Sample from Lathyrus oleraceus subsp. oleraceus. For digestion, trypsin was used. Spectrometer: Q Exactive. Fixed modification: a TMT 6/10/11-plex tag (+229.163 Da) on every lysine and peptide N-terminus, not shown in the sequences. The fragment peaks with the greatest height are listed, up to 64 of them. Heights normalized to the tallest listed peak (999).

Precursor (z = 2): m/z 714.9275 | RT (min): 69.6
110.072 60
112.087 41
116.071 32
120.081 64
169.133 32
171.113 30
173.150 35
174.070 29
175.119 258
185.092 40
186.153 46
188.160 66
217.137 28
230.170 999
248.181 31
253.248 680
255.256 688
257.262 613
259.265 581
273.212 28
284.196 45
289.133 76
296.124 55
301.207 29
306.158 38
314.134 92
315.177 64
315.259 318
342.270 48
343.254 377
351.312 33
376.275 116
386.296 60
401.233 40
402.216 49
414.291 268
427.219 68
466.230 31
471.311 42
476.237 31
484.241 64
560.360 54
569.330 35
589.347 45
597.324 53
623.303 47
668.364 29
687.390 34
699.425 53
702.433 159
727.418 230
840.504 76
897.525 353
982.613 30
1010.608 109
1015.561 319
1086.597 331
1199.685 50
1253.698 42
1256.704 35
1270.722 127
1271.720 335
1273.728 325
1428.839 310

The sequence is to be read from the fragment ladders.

Precursor neutral mass is 1427.840 Da (m/z 714.9275, charge state 2+).

y ladder, starting at 19.018 for water plus a proton, read from the C-terminus:
y1 175.119: +156.101 = R
y2 306.158: +131.039 = M
y? 589.347: +283.189 = a gap (residues unknown)
y? 702.433: +113.086 = L/I
y? 1015.561: +313.128 = a gap (residues unknown)
y? 1086.597: +71.036 = A
Interval from the last y ion to the full peptide (MH+): 342.25 = L/I with the terminal +229.16

Series: b; read from: N-terminus; start: a proton (1.007):
b1 343.254: +342.247 = L/I with the terminal +229.16
b2 414.291: +71.037 = A
b? 727.418: +313.127 = a gap (residues unknown)
b? 840.504: +113.086 = L/I
b? 897.525: +57.021 = G
b? 1010.608: +113.083 = L/I
Mass difference, last b ion to MH+ minus H2O: 400.23 = a gap (residues unknown)

The complement of y 306.158 lies 113.09 from b 1010.608: L/I

These singly charged ions give only part of the sequence: LA(313.127 Da)LGLLMR. Leu and Ile weigh the same, so both are written L.

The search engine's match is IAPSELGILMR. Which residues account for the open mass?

Gap 313.127 -> PSE (313.127)
Total: 1427.837 Da calculated, 1427.840 Da from the precursor.

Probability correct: 99%
Labelled peaks: y1+ +R at 175.119, y2+ +M at 306.158, y5+ +GIL at 589.347, y6+ +L at 702.433, y9+ +PSE at 1015.561, y10+ +A at 1086.597, b1+ +I at 343.254, b2+ +A at 414.291, b5+ +PSE at 727.418, b6+ +L at 840.504, b7+ +G at 897.525, b8+ +I at 1010.608, y2-NH3+ at 289.133, y3-H2O+ at 401.233, y3-NH3+ at 402.216, a1+ at 315.259, a2+ at 386.296, a5+ at 699.425, a8+ at 982.613, parent+ at 1428.839, int LGI at 284.196, int PSE-H2O at 296.124, int PSE at 314.134, int PSEL at 427.219, int PSELG at 484.241, int PSELGI at 597.324, imm. R-NH3 at 112.087, intact tag at 230.170